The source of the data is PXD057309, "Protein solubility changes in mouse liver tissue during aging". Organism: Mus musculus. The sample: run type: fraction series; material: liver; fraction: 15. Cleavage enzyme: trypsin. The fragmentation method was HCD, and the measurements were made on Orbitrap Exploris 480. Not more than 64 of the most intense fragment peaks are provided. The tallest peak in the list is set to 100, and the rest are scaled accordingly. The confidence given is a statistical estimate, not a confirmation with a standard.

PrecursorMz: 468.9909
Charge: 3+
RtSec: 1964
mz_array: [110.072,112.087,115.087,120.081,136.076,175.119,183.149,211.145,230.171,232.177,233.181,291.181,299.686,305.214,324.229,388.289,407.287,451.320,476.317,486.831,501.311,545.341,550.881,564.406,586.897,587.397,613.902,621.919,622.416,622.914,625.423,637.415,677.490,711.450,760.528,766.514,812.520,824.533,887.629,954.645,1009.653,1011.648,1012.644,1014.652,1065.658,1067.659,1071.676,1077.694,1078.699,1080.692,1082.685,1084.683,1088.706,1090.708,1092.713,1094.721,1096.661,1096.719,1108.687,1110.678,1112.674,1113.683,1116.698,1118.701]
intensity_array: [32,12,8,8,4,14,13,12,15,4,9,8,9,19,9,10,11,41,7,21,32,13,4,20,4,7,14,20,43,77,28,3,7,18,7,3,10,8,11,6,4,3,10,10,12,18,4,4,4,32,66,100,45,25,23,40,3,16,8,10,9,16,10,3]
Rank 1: [TMTpro]-GRPLLLK[TMTpro] 85%
PTMs: a TMTpro tag on the N-terminus and a TMTpro tag on K7
Chemical formula: C53[13C]14H119N13[15N]4O14
Theoretical neutral mass: 1403.9474 Da
Matched intensity: 18%
Bonds covered: 4 of 6
Protein's organism: Mus musculus
Residues whose order the peaks leave open: G1-R2, P3-L4
Peak identities: imm R-NH3 112.087 | b3-NH3^2 299.686 | whole tag 305.214 | y1 451.320 | b2-NH3 501.311 | y2 564.406 | a3 587.397 | y3 677.490 | b4-NH3 711.450 | b5-NH3 824.533 | y5 887.629 | b6 954.645